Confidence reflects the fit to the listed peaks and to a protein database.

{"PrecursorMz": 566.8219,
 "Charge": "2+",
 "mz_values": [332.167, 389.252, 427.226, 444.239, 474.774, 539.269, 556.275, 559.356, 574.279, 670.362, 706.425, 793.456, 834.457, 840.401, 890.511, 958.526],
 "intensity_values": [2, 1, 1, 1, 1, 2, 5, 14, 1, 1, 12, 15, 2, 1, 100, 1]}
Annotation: 389.252 -> y2; 559.356 -> y4; 706.425 -> y5; 793.456 -> y6; 890.511 -> y7; 958.526 -> b8; 556.275 -> b5-H2O
Hits:
1. ELPSFLGK(+86.04)R 90%
Monoisotopic mass: 1131.6288 Da
Error: +0.4 ppm
Matched intensity: 92%
Cleavages seen: 6 of 8
Protein match: Protein S100-A4 (S100a4, P07091)
Position in protein: 41-49
Stretches of unproven order: E1-L2, L6-G7

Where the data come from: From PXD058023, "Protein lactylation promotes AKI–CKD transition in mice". Sample species: Mus musculus. The peptides come from proteins digested with trypsin. Source instrument: timsTOF Pro. The software merged each recognised isotope cluster into one peak at charge 1.